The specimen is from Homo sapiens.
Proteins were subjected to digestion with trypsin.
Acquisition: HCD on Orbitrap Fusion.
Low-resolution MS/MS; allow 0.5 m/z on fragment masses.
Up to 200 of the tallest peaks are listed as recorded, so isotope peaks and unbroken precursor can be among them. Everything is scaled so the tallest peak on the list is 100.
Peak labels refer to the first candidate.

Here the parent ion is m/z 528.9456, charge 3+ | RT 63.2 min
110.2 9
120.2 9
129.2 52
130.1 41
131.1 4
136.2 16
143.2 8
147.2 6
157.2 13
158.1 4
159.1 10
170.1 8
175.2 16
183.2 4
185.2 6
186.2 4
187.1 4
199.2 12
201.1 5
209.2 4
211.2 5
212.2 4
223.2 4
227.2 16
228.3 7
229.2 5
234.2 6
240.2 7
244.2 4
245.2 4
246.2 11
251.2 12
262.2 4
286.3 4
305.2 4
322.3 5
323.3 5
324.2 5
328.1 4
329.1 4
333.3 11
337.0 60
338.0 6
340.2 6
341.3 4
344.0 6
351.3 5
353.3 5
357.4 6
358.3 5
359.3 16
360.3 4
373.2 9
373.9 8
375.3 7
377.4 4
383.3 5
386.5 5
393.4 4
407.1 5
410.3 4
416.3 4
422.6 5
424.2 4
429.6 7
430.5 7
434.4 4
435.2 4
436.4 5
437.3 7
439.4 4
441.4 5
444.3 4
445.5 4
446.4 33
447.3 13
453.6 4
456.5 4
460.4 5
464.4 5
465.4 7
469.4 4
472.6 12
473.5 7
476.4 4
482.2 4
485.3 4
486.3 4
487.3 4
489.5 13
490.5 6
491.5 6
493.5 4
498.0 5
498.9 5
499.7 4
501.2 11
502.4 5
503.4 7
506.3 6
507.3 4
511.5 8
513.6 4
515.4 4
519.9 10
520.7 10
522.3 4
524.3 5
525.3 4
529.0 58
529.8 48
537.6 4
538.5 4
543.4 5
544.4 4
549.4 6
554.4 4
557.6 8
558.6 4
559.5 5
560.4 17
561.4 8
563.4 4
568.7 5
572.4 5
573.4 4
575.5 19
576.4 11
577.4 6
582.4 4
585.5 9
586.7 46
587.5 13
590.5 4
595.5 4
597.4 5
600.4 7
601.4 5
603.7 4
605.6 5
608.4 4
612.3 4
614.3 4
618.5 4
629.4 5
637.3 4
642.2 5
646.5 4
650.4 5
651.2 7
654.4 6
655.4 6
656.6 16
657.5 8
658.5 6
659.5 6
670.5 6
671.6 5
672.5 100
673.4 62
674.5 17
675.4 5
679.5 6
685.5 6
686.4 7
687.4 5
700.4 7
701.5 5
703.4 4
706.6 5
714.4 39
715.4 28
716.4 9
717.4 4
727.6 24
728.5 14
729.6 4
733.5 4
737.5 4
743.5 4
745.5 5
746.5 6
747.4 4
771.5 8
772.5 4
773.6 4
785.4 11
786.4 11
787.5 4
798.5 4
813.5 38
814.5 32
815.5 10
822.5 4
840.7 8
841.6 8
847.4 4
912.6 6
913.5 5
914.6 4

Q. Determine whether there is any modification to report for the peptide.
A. The answer is no.

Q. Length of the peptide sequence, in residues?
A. It contains 15 residues.

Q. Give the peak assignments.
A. 175.2 y1; 375.3 y3; 227.2 b2; 337.0 b7++; 157.2 y1-H2O; 199.2 a2

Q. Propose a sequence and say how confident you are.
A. EPGTSNSLLVPDSLR [0.99]